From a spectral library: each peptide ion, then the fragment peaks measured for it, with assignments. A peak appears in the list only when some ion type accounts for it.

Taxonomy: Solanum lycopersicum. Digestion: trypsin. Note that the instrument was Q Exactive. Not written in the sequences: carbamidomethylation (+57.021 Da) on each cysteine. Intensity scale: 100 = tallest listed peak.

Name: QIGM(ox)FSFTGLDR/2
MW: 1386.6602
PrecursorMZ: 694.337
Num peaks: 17
120.081 37 immonium F
175.119 49 y1
205.064 14 GM(ox) internal
214.155 78 a2
224.139 15 b2-H2O
225.124 14 b2-NH3
229.118 13 LD internal
242.150 15 b2
429.180 29 b4-NH3
460.253 23 y4
561.301 26 y5
685.330 42 p-H2O++
708.368 38 y6
795.399 73 y7
942.467 67 y8
1082.524 100 y10-CH4SO
1146.527 44 y10
Confidence: near certain

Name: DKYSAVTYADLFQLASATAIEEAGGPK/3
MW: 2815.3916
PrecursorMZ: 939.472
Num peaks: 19
120.081 93 immonium F
129.103 19 y1-H2O
136.075 57 immonium Y
244.166 13 y2
301.188 17 y3
358.212 18 y4
429.246 18 y5
558.288 16 y6
664.325 20 b6
687.333 44 y7
800.415 70 y8
871.451 68 y9
972.502 100 y10
1043.541 54 y11
1114.504 24 b10
1130.572 92 y12
1201.598 79 y13
1227.584 20 b11
1314.698 19 y14
Confidence: near certain

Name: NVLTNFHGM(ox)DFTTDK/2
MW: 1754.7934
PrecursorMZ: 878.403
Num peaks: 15
129.102 16 y1-H2O
130.086 14 y1-NH3
147.113 35 y1
186.124 96 a2
214.118 100 b2
262.141 16 y2
327.204 14 b3
363.187 11 y3
611.305 13 y5
866.388 40 y8-CH4SO
930.390 33 y8
1003.451 16 y9-CH4SO
1067.454 14 y9
1365.613 15 y12-CH4SO
1429.601 15 y12
Confidence: near certain

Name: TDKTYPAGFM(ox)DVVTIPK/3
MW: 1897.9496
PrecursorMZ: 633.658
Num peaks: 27
120.081 94 immonium F
129.102 48 y1-H2O
130.087 8 y1-NH3
136.076 33 immonium Y
141.102 5 PA-CO internal
147.113 18 y1
169.097 4 PA internal
173.129 10 VT-CO internal
201.123 4 VT internal
217.082 5 b2
226.119 4 PAG internal
226.156 14 y2-H2O
237.123 6 TY-CO internal
244.166 100 y2
263.069 5 M(ox)D internal
265.119 5 TY internal
357.252 5 y3
373.188 8 PAGF internal
428.217 5 b4-H2O
458.300 9 y4
557.365 16 y5
591.281 11 b5-H2O
609.289 15 b5
771.462 12 y7
816.395 4 b8-H2O
834.401 23 b8
918.498 13 y8
Confidence: near certain